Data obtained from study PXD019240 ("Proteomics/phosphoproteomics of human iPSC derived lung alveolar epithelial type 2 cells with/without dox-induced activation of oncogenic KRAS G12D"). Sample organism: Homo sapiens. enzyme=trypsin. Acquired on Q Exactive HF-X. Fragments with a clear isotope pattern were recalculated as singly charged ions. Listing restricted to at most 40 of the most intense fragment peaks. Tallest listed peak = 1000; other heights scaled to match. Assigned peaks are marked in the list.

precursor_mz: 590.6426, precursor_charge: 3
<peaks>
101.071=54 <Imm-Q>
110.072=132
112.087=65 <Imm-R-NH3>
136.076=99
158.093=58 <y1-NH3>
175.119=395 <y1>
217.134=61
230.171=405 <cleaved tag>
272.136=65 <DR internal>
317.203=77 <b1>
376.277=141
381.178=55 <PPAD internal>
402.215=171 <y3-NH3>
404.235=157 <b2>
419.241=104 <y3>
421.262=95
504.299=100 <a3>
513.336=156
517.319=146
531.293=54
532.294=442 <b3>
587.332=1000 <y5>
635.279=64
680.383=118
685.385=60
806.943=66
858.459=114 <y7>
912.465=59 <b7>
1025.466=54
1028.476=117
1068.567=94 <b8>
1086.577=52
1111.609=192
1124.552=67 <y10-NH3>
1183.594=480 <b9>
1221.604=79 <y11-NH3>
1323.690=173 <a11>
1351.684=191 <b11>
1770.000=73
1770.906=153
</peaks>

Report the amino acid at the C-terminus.
Residue: arginine (R).

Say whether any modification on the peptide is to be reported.
Yes, namely a TMT 6/10/11-plex tag on the N-terminus.

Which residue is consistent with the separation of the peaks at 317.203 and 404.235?
The gap amounts to 87.032; the matching residue is serine (S) at residue mass 87.032.

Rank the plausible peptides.
(+229.16)-SSQPPADRDPAPFR
Certainty: 0.99

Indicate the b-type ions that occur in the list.
b1, b2, b3, b7, b8, b9 and b11.

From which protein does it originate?
Cleavage and polyadenylation specificity factor subunit 1 (CPSF1, Q10570), residues 765 to 778.

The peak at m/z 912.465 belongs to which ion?
The ion at m/z 912.465 is b7, corresponding to the first 7 residues (SSQPPAD), charge 1+.

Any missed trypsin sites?
Count: 1. Location: after R8.